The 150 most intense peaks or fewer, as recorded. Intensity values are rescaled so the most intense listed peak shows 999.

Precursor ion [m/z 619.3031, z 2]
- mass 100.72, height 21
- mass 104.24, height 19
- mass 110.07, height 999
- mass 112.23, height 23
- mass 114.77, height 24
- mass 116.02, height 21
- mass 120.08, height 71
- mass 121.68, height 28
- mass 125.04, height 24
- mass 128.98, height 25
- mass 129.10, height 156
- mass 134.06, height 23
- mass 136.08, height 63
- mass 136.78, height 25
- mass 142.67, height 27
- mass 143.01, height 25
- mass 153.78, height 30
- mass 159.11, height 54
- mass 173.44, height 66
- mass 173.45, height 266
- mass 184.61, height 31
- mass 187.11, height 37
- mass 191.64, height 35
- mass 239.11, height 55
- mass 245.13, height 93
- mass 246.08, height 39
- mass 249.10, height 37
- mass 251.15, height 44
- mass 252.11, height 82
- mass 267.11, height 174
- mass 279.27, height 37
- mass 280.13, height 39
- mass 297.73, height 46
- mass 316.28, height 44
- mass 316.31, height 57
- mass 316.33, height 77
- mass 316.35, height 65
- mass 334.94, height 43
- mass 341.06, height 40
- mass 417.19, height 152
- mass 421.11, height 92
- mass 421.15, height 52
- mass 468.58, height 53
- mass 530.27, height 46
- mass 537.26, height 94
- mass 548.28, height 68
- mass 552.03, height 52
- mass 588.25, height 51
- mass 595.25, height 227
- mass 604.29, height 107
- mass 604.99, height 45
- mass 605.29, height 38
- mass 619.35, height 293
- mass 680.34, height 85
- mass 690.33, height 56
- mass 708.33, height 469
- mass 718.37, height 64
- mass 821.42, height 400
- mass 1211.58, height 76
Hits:
* HEQEAILHNF | 99%
Modified residues: none; Elemental formula: C55H80N16O17; Explained intensity: 53%; Bonds covered: 5 of 9; Protein match: Proliferation marker protein Ki-67 (MKI67, P46013); Protein positions: 54-63; Species: Homo sapiens; Precursor neutral mass: 1236.592 Da
Explained peaks:
imm. H: 110.07
imm. F: 120.08
a2: 239.11
b2-H2O: 249.10
internal-LH: 251.15
internal-HN: 252.11
b2: 267.11
y2: 280.13
y3: 417.19
y4: 530.27
b5: 595.25
a6: 680.34
b6-H2O: 690.33
b6: 708.33
b7: 821.42

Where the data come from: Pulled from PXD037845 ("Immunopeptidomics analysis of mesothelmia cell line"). Taxon: Homo sapiens. Data were acquired on peptides that had not been treated with a protease. Spectrometer: Orbitrap Fusion.